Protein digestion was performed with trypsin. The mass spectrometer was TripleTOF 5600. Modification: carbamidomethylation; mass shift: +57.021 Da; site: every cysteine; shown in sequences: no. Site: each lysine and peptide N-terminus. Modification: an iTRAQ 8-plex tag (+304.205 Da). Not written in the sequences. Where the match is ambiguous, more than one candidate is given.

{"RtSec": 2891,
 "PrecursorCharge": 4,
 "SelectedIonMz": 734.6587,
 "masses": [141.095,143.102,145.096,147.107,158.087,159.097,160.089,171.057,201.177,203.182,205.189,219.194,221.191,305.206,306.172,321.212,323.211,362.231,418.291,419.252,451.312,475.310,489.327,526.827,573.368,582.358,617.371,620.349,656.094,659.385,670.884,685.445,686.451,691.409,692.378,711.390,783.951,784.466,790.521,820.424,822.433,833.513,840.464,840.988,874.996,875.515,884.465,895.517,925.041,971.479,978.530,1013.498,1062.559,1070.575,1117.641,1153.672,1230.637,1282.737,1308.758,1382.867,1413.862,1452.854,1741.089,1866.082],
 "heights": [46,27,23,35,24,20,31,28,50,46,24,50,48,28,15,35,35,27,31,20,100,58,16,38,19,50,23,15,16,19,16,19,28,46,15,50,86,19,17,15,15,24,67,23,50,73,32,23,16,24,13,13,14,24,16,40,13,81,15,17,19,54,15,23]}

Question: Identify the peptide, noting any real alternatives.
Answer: SKLDTEVANLSVVMEEMK [99%]

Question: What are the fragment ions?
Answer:
451.312  y1
526.827  b4^2
582.358  y2
691.409  b7^2
711.390  y3
783.951  b9^2
822.433  y4-H2O
874.996  b11-H2O^2
925.041  b12-NH3^2
971.479  y5
1282.737  b6
1452.854  b8
1866.082  b12

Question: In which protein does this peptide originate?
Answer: Collectin-12 (Colec12, Q8K4Q8), residues 408 to 425.

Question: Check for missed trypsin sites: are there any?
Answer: Cleavage was missed after K2, for a total of 1.

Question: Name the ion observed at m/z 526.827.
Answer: At m/z 526.827 the ion is b4^2, which denotes the first 4 residues (SKLD), charge 2+.

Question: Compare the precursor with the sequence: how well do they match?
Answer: Against the calculated m/z of 734.6616, the error is -4.0 ppm.